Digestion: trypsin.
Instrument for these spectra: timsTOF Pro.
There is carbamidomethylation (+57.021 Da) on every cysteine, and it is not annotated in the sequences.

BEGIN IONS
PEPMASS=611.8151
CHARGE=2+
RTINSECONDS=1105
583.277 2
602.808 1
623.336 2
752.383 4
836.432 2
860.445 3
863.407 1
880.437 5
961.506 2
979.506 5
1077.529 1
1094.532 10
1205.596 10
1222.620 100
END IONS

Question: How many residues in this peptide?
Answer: It contains 10 residues.

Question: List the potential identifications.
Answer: KDVQEFLTDK (confident)

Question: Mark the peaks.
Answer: y5 (623.34); y6 (752.38); y7 (880.44); y8 (979.51); y9 (1094.53); b7 (860.45); b8 (961.51); y7-NH3 (863.41); b5-NH3 (583.28); precursor-H2O²⁺ (602.81); precursor (1222.62)